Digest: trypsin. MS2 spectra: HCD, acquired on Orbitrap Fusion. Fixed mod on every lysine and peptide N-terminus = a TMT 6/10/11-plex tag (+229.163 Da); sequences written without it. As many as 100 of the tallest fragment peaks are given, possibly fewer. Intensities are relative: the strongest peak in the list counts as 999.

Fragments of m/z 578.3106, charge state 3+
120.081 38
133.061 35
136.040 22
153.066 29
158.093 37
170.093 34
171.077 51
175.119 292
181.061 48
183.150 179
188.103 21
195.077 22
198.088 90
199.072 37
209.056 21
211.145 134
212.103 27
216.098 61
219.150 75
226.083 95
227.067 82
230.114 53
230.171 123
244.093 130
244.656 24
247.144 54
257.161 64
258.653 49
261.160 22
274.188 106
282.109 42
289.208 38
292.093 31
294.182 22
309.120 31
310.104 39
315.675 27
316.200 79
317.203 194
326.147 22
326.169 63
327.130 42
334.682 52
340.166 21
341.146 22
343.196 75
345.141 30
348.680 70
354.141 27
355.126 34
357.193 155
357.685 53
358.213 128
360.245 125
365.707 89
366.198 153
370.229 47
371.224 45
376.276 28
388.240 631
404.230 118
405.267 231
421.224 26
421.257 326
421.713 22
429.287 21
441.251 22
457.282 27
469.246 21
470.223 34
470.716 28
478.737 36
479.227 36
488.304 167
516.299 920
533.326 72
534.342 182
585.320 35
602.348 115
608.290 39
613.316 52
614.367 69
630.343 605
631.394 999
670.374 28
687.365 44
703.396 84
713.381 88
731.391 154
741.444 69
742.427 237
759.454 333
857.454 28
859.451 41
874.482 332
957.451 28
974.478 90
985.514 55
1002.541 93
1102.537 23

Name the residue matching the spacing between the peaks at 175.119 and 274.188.
Subtraction gives 99.069, which matches the residue mass of valine (V) (99.068).

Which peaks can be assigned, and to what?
{"y1 +R": 175.119, "y2 +V": 274.188, "y3 +F": 421.257, "y4 +I": 534.342, "y5 +P": 631.394, "y5^2": 316.200, "y6 +Q": 759.454, "y7 +D": 874.482, "y8 +Q": 1002.541, "b1 +S": 317.203, "b2 +A": 388.240, "b3 +Q": 516.299, "b4 +N": 630.343, "b5 +T": 731.391, "b6 +Q": 859.451, "b7 +D": 974.478, "b8 +Q": 1102.537, "y1-NH3": 158.093, "y2-NH3": 257.161, "y3-NH3": 404.230, "y5-NH3": 614.367, "y6-NH3": 742.427, "y7-NH3": 857.454, "y8-NH3": 985.514, "b2-H2O": 370.229, "b4-NH3": 613.316, "b5-H2O": 713.381, "b7-NH3": 957.451, "a1": 289.208, "a2": 360.245, "a3": 488.304, "a4": 602.348, "a5": 703.396, "int PI-CO": 183.150, "int NT-CO": 188.103, "int NT-H2O": 198.088, "int PI": 211.145, "int TQ-H2O": 212.103, "int NT": 216.098, "int FV-CO": 219.150, "int TQ": 230.114, "int QD": 244.093, "int FV": 247.144, "int IF": 261.160, "int TQD-H2O": 327.130, "int DQP": 341.146, "int TQD": 345.141, "int PIF": 358.213, "int PIFV": 457.282, "Imm-F": 120.081, "whole tag": 230.171}

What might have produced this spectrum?
1. SAQNTQDQPIFVR: 0.99

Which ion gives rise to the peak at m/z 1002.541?
What appears at m/z 1002.541 is y8, namely the last 8 residues (QDQPIFVR), charge 1+.